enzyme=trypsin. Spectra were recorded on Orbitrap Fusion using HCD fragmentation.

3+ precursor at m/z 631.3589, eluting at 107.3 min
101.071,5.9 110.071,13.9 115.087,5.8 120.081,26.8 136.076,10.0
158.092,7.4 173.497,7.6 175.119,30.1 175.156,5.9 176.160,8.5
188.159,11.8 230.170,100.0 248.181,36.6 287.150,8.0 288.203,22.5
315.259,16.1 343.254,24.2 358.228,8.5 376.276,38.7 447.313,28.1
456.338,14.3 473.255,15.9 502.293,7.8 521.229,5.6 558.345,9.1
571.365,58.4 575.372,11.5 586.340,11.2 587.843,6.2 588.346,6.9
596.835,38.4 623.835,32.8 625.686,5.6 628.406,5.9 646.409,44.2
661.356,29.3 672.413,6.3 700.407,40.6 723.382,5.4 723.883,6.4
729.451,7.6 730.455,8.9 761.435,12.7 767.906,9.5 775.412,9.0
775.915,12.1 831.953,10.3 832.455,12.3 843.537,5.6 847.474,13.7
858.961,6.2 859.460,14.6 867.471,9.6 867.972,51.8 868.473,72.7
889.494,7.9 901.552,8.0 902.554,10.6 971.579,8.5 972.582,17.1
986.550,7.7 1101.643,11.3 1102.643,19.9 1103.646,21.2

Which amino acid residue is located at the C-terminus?
Residue: lysine (K).

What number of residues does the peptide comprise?
It contains 12 residues.

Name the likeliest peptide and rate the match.
* (tmt)-LLDEFRQDAQAK(tmt)	firm

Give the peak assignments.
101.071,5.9 [imm Q] 110.071,13.9 [?] 115.087,5.8 [?] 120.081,26.8 [imm F] 136.076,10.0 [?]
158.092,7.4 [?] 173.497,7.6 [?] 175.119,30.1 [?] 175.156,5.9 [?] 176.160,8.5 [?]
188.159,11.8 [?] 230.170,100.0 [tag ion] 248.181,36.6 [?] 287.150,8.0 [?] 288.203,22.5 [?]
315.259,16.1 [a1] 343.254,24.2 [b1] 358.228,8.5 [?] 376.276,38.7 [y1] 447.313,28.1 [y2]
456.338,14.3 [b2] 473.255,15.9 [?] 502.293,7.8 [b6^2] 521.229,5.6 [?] 558.345,9.1 [y3-NH3]
571.365,58.4 [b3] 575.372,11.5 [y3] 586.340,11.2 [?] 587.843,6.2 [?] 588.346,6.9 [?]
596.835,38.4 [y8^2] 623.835,32.8 [b8^2] 625.686,5.6 [parent-NH3^3] 628.406,5.9 [?] 646.409,44.2 [y4]
661.356,29.3 [y9^2] 672.413,6.3 [a4] 700.407,40.6 [b4] 723.382,5.4 [b10^2] 723.883,6.4 [b10^2 M+1]
729.451,7.6 [?] 730.455,8.9 [?] 761.435,12.7 [y5] 767.906,9.5 [?] 775.412,9.0 [y11^2]
775.915,12.1 [y11^2 M+1] 831.953,10.3 [?] 832.455,12.3 [?] 843.537,5.6 [?] 847.474,13.7 [b5]
858.961,6.2 [?] 859.460,14.6 [?] 867.471,9.6 [?] 867.972,51.8 [?] 868.473,72.7 [?]
889.494,7.9 [y6] 901.552,8.0 [?] 902.554,10.6 [?] 971.579,8.5 [?] 972.582,17.1 [?]
986.550,7.7 [b6-NH3] 1101.643,11.3 [?] 1102.643,19.9 [?] 1103.646,21.2 [?]

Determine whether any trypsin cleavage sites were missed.
Number missed: 1, directly after R6.

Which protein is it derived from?
Serpin A3-8 (LOC396685, A0A4X1SFV1), residues 152 to 163; number of other genes with the same peptide: 3.